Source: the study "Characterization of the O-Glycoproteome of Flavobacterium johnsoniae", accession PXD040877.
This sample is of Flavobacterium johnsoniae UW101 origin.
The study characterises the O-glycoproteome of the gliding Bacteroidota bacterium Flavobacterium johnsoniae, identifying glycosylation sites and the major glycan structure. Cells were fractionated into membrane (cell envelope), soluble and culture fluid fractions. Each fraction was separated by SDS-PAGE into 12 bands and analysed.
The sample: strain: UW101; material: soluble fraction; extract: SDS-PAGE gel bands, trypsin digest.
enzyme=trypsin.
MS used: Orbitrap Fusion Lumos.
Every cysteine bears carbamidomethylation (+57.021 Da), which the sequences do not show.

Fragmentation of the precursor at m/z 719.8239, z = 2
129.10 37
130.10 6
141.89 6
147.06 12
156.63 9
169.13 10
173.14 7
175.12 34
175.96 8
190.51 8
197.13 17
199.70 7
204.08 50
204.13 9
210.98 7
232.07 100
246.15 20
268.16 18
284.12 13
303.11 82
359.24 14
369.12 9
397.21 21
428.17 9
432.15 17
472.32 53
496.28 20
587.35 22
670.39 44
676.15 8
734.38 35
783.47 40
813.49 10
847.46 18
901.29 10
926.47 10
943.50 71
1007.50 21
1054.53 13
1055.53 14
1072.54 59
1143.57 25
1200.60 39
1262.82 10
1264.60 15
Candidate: (carb)-MGAECIM(ox)DLLAR (very likely, 90%)
Mods: carbamylation on the N-terminus and oxidation on M7
Chemical formula: C57H99N17O20S3
Explained intensity: 72%
Protein match: DNA-directed RNA polymerase subunit beta' (rpoC, A5FIJ4)
Position in protein: 197-208
Protein's organism: Flavobacterium johnsoniae
Measured neutral mass: 1437.633 Da
Residues whose order the peaks leave open: none
Fragment annotation:
129.10 37 ?
130.10 6 ?
141.89 6 ?
147.06 12 a1
156.63 9 ?
169.13 10 ?
173.14 7 ?
175.12 34 y1
175.96 8 ?
190.51 8 ?
197.13 17 ?
199.70 7 ?
204.08 50 a2
204.13 9 ?
210.98 7 ?
232.07 100 b2
246.15 20 y2
268.16 18 ?
284.12 13 ?
303.11 82 b3
359.24 14 y3
369.12 9 ?
397.21 21 ?
428.17 9 ?
432.15 17 b4
472.32 53 y4
496.28 20 ?
587.35 22 y5
670.39 44 y6-CH4SO
676.15 8 ?
734.38 35 y6
783.47 40 y7-CH4SO
813.49 10 ?
847.46 18 y7
901.29 10 ?
926.47 10 ?
943.50 71 y8-CH4SO
1007.50 21 y8
1054.53 13 ?
1055.53 14 ?
1072.54 59 y9-CH4SO
1143.57 25 y10-CH4SO
1200.60 39 y11-CH4SO
1262.82 10 ?
1264.60 15 y11